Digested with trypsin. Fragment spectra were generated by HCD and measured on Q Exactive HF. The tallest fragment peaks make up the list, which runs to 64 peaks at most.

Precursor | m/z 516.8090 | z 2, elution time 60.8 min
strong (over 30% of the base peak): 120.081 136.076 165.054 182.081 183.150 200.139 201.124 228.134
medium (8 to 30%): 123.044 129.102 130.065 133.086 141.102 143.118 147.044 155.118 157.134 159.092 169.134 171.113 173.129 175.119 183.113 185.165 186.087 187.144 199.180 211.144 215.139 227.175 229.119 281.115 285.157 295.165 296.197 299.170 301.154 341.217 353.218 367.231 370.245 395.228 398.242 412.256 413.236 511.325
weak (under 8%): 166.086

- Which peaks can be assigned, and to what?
  m/z 136.076: imm. Y
m/z 143.118: a(2)
m/z 171.113: b(2)
m/z 182.081: y(1)
m/z 285.157: b(3)
m/z 295.165: y(2)
m/z 299.170: int ANI
m/z 341.217: int NIL
m/z 370.245: a(4)
m/z 398.242: b(4)
m/z 412.256: int ANIL
m/z 511.325: b(5)

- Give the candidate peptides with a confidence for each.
  VANILINLY, 0.99

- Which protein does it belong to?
  Complex I assembly factor ACAD9, mitochondrial (Acad9, Q8JZN5), residues 537 to 545.